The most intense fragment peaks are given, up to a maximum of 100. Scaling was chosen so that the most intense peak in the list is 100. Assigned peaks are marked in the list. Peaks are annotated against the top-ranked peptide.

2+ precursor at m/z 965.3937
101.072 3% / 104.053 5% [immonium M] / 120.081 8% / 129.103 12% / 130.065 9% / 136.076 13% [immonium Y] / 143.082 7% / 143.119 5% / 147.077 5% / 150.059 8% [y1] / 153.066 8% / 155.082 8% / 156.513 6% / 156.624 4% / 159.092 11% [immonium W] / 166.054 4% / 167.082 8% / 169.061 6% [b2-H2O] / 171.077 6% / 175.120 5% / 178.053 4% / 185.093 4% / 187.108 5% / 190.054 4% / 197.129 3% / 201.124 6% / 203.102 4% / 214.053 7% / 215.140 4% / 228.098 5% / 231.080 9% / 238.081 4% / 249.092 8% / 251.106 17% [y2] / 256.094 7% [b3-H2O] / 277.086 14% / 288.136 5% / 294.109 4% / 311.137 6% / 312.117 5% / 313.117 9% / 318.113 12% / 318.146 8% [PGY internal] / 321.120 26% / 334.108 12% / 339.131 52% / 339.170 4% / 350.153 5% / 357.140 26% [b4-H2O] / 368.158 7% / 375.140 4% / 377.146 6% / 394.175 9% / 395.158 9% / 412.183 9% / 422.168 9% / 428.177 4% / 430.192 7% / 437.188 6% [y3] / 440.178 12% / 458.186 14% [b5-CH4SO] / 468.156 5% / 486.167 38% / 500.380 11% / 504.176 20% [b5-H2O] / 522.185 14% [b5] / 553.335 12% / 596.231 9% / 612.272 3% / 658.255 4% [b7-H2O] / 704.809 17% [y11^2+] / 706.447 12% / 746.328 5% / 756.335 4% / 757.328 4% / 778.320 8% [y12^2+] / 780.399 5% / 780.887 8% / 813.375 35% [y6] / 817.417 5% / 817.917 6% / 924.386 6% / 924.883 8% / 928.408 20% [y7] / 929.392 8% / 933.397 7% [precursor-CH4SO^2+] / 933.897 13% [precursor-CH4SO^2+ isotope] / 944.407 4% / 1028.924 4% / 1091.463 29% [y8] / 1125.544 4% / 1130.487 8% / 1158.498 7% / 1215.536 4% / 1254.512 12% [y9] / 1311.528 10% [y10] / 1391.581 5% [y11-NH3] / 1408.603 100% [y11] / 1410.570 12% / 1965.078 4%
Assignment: EGSTM[Oxidation]PGYYDGRYWTM
Chance of being right: 99%
Mods: oxidation on M5 | Elemental formula: C85H116N20O28S2 | Monoisotopic mass: 1928.7709 Da | Intensity explained: 41% | Bonds covered: 10 of 15 | Neutral mass: 1928.773 Da | Specificity: one end was not made by the enzyme | Stretches of unproven order: E1-T4, G11-Y13

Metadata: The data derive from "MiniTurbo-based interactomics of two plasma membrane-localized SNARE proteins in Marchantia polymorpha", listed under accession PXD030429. The sample was taken from Marchantia polymorpha. The study sets up miniTurbo-based proximity biotin labelling in the liverwort Marchantia polymorpha, using the plasma membrane SNARE proteins MpSYP12A and MpSYP13B as baits. Streptavidin pulldowns are compared with a Myc co-immunoprecipitation approach to identify candidate interactors of each SNARE. enzyme=trypsin. Precursors were fragmented using HCD; instrument: Q Exactive.